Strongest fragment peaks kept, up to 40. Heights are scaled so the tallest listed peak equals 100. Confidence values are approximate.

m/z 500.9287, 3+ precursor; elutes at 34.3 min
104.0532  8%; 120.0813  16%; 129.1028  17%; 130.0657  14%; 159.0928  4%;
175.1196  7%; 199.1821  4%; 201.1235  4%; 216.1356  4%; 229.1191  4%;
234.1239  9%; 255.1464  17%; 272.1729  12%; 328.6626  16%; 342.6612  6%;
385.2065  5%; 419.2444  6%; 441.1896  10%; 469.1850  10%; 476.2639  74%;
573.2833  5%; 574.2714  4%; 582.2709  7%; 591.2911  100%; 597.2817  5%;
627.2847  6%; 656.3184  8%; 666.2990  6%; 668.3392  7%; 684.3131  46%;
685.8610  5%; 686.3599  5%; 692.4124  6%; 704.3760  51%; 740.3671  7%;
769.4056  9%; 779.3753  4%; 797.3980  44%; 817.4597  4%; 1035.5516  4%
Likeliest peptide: SKGAN(-17.03)GWLLDGFPR
Match confidence: medium
What each peak is: {"y5": 591.2911, "y4": 476.2639, "y6": 704.3760, "b7": 684.3131, "b8": 797.3980, "b3-H2O": 255.1464, "imm(F)": 120.0813, "y2": 272.1729, "a8": 769.4056, "a7": 656.3184, "y1": 175.1196, "b7 2+": 342.6612, "b7-H2O": 666.2990, "y3": 419.2444, "y5-H2O": 573.2833, "y6-H2O": 686.3599, "internal LD": 229.1191, "imm(W)": 159.0928, "internal LD-CO": 201.1235, "b2": 216.1356, "y7": 817.4597}

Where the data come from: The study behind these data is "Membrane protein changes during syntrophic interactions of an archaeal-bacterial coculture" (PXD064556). The study covers Nitratidesulfovibrio vulgaris str. Hildenborough and Methanococcus maripaludis S2. Cleaved with trypsin. For these measurements the instrument was Orbitrap Exploris 480 and fragmentation was done by HCD.